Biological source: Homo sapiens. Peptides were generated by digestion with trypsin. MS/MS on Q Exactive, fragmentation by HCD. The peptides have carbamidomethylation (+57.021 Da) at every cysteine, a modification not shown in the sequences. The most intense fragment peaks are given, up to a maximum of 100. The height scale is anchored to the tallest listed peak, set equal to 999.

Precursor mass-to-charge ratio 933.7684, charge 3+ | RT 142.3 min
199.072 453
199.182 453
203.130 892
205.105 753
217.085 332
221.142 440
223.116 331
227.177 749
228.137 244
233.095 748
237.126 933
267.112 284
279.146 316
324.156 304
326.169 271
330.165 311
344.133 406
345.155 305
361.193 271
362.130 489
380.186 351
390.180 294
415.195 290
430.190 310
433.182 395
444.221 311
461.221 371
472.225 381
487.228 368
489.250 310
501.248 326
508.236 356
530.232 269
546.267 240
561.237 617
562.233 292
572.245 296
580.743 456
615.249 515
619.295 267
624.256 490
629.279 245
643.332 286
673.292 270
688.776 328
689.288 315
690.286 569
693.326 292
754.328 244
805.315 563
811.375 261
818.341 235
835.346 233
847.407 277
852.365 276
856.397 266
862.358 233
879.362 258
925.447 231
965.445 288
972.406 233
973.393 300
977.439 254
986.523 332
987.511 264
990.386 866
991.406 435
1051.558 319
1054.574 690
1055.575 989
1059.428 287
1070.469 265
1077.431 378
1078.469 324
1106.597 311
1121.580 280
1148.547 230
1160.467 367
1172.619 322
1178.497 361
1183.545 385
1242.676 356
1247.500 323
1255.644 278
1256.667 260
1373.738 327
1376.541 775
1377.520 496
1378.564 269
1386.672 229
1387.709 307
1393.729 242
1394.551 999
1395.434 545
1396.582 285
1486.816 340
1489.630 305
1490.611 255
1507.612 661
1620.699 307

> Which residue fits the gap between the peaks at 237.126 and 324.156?
Subtraction gives 87.030, which matches the residue mass of serine (S) (87.032).

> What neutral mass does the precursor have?
Multiplying (m/z − 1.00728) by 3 gives a neutral mass of 2798.283 Da.

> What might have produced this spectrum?
1) MTEAQEDGQSTSELIGQFGVGFYSAF, 0.99

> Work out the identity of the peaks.
y2 237.126, y3 324.156, y4 487.228, y8 847.407, y24+++ 856.397, b2 233.095, b4 433.182, b5 561.237, b6 690.286, b7 805.315, b9 990.386, b10 1077.431, b11 1178.497, b13 1394.551, b14 1507.612, b15 1620.699, y6-H2O 673.292, y13-H2O 1387.709, b3-H2O 344.133, b10-H2O 1059.428, b11-H2O 1160.467, b12-H2O 1247.500, b13-H2O 1376.541, b13-NH3 1377.520, b14-H2O 1489.630, b14-NH3 1490.611, a2 205.105, internal FGVG 361.193, internal GQFG 390.180